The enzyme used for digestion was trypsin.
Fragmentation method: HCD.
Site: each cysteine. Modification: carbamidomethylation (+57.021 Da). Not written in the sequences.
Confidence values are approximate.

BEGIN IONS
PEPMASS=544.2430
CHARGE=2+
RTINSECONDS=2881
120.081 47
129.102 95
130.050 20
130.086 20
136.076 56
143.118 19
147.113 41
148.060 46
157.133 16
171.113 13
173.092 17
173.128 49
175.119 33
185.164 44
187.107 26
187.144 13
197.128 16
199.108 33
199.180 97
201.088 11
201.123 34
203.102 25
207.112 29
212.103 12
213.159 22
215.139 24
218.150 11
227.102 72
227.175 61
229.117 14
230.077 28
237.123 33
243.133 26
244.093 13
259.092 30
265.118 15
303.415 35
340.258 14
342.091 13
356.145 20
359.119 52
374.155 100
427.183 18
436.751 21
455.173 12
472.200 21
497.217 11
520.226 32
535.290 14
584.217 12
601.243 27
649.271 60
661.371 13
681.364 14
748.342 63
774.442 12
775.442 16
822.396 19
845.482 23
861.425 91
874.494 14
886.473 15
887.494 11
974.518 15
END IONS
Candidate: DNEIEIPEE (99%)
Calculated mass: 1086.4717 Da
Mass error: -0.2 ppm
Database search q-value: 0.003
Stretches of unproven order: D1-N2, P7-E8
Peak identities:
y1: 148.060
y3: 374.155
b2: 230.077
b3: 359.119
b4: 472.200
b5: 601.243
y1-H2O: 130.050
y2-H2O: 259.092
y3-H2O: 356.145
b3-NH3: 342.091
b4-NH3: 455.173
b5-NH3: 584.217